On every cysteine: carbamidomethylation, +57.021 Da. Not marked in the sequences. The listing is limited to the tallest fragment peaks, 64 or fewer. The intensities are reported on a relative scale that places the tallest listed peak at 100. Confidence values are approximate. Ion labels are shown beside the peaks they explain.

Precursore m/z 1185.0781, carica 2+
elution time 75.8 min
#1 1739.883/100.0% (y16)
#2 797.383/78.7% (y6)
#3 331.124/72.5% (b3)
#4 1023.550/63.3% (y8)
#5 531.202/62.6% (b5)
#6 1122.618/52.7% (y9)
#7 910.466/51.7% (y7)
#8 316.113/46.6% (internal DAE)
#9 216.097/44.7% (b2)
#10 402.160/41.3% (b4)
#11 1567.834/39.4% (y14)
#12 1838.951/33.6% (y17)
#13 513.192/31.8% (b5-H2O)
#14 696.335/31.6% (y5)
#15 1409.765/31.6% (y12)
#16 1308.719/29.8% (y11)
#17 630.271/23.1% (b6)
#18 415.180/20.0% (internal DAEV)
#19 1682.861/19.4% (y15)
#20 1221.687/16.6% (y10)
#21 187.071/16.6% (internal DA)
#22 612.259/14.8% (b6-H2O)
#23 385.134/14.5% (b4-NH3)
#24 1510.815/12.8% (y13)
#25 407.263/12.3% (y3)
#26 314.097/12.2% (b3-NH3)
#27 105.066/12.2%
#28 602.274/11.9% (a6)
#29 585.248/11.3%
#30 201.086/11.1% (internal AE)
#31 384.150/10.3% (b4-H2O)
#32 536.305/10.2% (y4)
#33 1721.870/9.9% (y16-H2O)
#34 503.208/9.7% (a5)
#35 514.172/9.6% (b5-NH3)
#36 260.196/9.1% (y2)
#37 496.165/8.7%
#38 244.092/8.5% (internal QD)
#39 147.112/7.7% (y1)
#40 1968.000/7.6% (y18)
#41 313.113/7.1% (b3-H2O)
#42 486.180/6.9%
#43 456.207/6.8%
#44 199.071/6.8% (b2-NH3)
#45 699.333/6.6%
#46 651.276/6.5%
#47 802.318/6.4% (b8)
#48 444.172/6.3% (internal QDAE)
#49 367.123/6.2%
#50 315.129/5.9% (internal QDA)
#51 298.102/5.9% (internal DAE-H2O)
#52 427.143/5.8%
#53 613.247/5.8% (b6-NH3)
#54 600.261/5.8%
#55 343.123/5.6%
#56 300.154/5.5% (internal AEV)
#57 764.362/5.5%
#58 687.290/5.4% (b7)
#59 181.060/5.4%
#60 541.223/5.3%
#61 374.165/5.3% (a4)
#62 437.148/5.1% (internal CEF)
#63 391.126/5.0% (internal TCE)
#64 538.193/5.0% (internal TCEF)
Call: SQDAEVGDGTTSVVLLTCEFLK, confident, 99%
Modified residues: only the fixed ones
Chemical formula: C101H165N25O38S
Theoretical neutral mass: 2368.1468 Da
Mass error: -2.2 ppm
Explained intensity: 92%
Bonds covered: 20 of 21
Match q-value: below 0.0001
Order taken from the database: S1-Q2

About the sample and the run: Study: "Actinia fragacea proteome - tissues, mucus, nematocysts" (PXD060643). Sample species: Actinia fragacea. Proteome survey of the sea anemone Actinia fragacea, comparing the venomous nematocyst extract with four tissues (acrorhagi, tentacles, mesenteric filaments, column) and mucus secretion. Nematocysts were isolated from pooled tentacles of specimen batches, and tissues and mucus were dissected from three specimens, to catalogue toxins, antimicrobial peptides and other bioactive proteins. Sample conditions: material: nematocysts; extract: SDT buffer protein extract, trypsin digest. enzyme=trypsin. The data come from Q Exactive HF.